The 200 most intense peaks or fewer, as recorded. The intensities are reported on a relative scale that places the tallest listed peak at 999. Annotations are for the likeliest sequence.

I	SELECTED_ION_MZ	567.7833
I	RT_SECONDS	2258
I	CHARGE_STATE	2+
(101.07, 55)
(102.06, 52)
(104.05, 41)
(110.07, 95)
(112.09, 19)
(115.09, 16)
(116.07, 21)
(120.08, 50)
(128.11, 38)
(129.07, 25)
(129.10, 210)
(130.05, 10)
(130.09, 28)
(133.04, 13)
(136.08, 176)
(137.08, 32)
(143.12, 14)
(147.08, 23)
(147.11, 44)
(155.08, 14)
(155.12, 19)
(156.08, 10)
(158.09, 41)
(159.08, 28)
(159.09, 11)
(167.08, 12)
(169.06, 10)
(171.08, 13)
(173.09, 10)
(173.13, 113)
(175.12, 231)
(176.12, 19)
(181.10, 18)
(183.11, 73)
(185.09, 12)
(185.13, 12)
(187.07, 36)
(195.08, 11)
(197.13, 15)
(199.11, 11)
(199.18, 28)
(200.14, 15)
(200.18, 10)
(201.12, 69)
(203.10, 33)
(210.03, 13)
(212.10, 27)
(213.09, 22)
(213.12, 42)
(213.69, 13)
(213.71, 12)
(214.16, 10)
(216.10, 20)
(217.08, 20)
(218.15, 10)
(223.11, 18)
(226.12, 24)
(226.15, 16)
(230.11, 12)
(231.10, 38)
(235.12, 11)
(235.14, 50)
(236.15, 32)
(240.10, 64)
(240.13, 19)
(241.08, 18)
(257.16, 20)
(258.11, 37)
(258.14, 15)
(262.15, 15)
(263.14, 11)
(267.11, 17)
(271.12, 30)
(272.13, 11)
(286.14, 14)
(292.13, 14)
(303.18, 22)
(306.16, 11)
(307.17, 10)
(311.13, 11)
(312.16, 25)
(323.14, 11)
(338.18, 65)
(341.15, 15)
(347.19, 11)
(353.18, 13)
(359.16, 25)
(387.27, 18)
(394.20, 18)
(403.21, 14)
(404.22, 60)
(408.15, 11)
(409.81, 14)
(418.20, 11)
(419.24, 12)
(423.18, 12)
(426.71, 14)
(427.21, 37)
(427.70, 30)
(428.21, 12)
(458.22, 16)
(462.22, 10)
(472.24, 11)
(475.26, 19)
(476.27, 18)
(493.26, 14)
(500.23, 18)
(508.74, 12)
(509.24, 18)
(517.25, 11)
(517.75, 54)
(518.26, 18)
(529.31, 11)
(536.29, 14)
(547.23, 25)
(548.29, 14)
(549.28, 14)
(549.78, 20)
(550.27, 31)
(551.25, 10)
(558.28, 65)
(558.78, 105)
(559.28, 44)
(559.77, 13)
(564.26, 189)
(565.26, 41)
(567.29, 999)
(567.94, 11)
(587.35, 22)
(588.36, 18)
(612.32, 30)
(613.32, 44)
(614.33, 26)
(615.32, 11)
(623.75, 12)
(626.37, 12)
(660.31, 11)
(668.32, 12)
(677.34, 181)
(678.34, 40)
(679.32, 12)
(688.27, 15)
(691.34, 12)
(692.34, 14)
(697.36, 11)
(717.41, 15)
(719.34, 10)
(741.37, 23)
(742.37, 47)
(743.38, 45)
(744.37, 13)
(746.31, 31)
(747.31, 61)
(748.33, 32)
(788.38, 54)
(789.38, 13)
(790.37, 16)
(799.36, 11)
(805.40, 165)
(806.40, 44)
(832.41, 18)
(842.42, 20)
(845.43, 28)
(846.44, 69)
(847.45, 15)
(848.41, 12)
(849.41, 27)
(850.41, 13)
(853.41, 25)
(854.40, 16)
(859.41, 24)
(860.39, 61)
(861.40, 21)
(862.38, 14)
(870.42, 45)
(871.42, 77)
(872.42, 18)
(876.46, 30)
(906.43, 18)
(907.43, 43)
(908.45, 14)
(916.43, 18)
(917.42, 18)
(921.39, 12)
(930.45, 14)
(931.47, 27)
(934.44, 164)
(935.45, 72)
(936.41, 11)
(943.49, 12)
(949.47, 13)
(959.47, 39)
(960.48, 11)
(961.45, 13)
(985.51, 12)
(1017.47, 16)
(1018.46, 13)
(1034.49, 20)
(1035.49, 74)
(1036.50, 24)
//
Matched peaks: 101.07 Imm-Q, 102.06 Imm-E, 112.09 Imm-R-NH3, 133.04 Imm-C(cam), 158.09 y1-NH3, 173.13 a2, 175.12 y1, 176.12 y1 13C, 183.11 b2-H2O, 201.12 b2, 303.18 y2, 312.16 b3-H2O, 341.15 int(TEQ-H2O), 359.16 int(TEQ), 394.20 y6-H2O(2+), 404.22 y3, 458.22 b4, 472.24 int(TEQL), 509.24 y8-H2O(2+), 547.23 y4-NH3, 558.78 parent-H2O(2+), 559.28 parent-H2O(2+) 13C, 559.77 parent-H2O(2+) 13C2, 564.26 y4, 565.26 y4 13C, 660.31 y5-NH3, 677.34 y5, 678.34 y5 13C, 788.38 y6-NH3, 789.38 y6-NH3 13C, 805.40 y6, 806.40 y6 13C, 916.43 y7-H2O, 917.42 y7-NH3, 934.44 y7, 935.45 y7 13C, 1017.47 y8-H2O, 1035.49 y8
Leading candidate: VTEQLC(cam)TQR (confidence 99%)
Mods: carbamidomethylation on C6
Formula: C45H79N15O17S
Precursor error: +1.9 ppm
Share of listed intensity explained: 31%
Bond coverage: 8 of 8
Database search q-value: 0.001
Protein match: Maltase (DPMN_083432, A0A9D3Y8W0)
Position in protein: 1033-1041
Order not shown by the fragments: none

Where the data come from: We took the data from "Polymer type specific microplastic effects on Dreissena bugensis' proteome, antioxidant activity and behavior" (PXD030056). Taxon: Dreissena rostriformis bugensis. Conditions of this sample: material: digestive gland. Peptides were produced with trypsin as the protease. Spectra were acquired on Q Exactive HF-X.